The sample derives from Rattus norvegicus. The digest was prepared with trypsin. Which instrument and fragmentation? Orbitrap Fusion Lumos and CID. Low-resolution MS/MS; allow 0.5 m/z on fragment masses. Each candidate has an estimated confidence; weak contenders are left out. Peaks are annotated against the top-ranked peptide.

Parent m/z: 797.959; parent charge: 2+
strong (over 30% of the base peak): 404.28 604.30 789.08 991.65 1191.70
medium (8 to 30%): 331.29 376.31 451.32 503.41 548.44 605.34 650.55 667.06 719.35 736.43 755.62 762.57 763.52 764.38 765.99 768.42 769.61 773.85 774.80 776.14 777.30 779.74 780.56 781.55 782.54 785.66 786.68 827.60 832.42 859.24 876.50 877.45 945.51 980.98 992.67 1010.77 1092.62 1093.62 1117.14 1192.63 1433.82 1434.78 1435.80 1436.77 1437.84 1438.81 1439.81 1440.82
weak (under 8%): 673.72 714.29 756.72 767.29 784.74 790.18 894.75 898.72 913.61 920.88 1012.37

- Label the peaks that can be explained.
  * 331.29 = y3
* 376.31 = a1
* 404.28 = b1
* 503.41 = b2
* 604.30 = y6
* 605.34 = y6 isotope
* 650.55 = b3
* 719.35 = y7
* 763.52 = b4
* 764.38 = b4 isotope
* 789.08 = precursor-H2O 2+
* 832.42 = y8
* 876.50 = b5
* 877.45 = b5 isotope
* 945.51 = y9
* 991.65 = b6
* 992.67 = b6 isotope
* 1092.62 = y10
* 1093.62 = y10 isotope
* 1191.70 = y11
* 1192.63 = y11 isotope

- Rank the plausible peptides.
  [TMTpro]-VVFLIDGSEGVR
Confidence: almost certain